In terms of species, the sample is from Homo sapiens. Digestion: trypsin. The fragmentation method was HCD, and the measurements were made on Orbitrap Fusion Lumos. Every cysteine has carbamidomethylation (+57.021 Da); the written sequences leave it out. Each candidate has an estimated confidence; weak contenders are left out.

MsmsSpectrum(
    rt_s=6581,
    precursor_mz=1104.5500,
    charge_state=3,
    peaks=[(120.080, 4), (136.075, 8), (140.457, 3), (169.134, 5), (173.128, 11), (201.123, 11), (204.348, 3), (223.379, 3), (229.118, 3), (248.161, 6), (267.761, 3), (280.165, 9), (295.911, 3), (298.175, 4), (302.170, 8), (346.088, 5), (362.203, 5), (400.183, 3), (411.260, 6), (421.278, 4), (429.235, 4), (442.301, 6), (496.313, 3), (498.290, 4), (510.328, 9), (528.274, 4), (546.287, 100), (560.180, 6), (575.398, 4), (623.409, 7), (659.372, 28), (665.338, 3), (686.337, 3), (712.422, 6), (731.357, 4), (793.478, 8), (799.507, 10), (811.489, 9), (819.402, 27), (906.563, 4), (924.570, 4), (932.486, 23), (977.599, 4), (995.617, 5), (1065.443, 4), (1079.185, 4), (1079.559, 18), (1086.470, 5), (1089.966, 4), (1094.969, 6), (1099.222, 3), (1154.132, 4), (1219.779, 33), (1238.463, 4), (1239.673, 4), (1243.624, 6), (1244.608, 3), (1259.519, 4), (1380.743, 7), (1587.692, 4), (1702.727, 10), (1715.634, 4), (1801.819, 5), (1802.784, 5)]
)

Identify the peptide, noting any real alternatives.
SLTPVTLVLAEDGTIVDDDDYFLCLPSNTK
Certainty: 99%

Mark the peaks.
imm(F) at 120.080, imm(Y) at 136.075, a2 at 173.128, b2 at 201.123, y2 at 248.161, internal TPV-18 at 280.165, internal TPV at 298.175, b3 at 302.170, internal DDD at 346.088, y3 at 362.203, internal PSNT at 400.183, internal LTPV at 411.260, internal TIVD at 429.235, b5 at 498.290, internal PVTLV at 510.328, y5-18 at 528.274, y5 at 546.287, internal PVTLVL at 623.409, y6 at 659.372, b7 at 712.422, b8-18 at 793.478, b8 at 811.489, y7 at 819.402, b9-18 at 906.563, b9 at 924.570, y8 at 932.486, b10-18 at 977.599, b10 at 995.617, y9 at 1079.559, b12 at 1239.673, y13 at 1587.692, y14 at 1702.727

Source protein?
DNA fragmentation factor subunit alpha (DFFA, O00273), residues 55 to 84.

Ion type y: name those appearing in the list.
y2, y3, y5, y6, y7, y8, y9, y13 and y14.

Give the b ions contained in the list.
b2, b3, b5, b7, b8, b9, b10 and b12.

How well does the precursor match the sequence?
Calculation gives m/z 1104.5462, hence an error of +3.5 ppm.